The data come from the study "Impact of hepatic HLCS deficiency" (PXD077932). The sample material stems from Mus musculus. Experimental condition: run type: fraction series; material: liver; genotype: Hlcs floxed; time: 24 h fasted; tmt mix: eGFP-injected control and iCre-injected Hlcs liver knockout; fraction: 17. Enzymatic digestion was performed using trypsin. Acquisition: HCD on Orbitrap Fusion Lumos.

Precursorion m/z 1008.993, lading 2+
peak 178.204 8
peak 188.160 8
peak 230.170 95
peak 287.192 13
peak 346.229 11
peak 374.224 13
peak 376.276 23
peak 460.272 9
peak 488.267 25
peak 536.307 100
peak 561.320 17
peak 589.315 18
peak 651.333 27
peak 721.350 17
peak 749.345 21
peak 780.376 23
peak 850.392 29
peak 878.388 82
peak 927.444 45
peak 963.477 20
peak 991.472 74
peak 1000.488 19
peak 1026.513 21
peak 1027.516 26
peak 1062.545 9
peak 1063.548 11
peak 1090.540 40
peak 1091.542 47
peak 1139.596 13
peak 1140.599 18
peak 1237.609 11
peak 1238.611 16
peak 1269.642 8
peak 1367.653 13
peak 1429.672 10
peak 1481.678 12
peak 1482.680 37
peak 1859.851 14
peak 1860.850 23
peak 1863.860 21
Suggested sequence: [TMT6plex]-GSNTC[Carbamidomethyl]ELVFEDC[Carbamidomethyl]K[TMT6plex]
Conf.: 99%
Competing matches: none found
PTMs: a TMT 6/10/11-plex tag on the N-terminus, carbamidomethylation on C5, carbamidomethylation on C12 and a TMT 6/10/11-plex tag on K13; Intensity explained: 85%; Cleavages seen: 12 of 12; Protein match: Isovaleryl-CoA dehydrogenase, mitochondrial (Ivd, Q9JHI5); Position in protein: 248-260; Order taken from the database: none
Labelled peaks:
peak 178.204 8 (none)
peak 188.160 8 (none)
peak 230.170 95 (cleaved tag)
peak 287.192 13 (b1)
peak 346.229 11 (a2)
peak 374.224 13 (b2)
peak 376.276 23 (y1)
peak 460.272 9 (a3)
peak 488.267 25 (b3)
peak 536.307 100 (y2)
peak 561.320 17 (a4)
peak 589.315 18 (b4)
peak 651.333 27 (y3)
peak 721.350 17 (a5)
peak 749.345 21 (b5)
peak 780.376 23 (y4)
peak 850.392 29 (a6)
peak 878.388 82 (b6)
peak 927.444 45 (y5)
peak 963.477 20 (a7)
peak 991.472 74 (b7)
peak 1000.488 19 (parent-17(2+))
peak 1026.513 21 (y6)
peak 1027.516 26 (y6 iso1)
peak 1062.545 9 (a8)
peak 1063.548 11 (a8 iso1)
peak 1090.540 40 (b8)
peak 1091.542 47 (b8 iso1)
peak 1139.596 13 (y7)
peak 1140.599 18 (y7 iso1)
peak 1237.609 11 (b9)
peak 1238.611 16 (none)
peak 1269.642 8 (none)
peak 1367.653 13 (none)
peak 1429.672 10 (none)
peak 1481.678 12 (b11)
peak 1482.680 37 (none)
peak 1859.851 14 (none)
peak 1860.850 23 (none)
peak 1863.860 21 (none)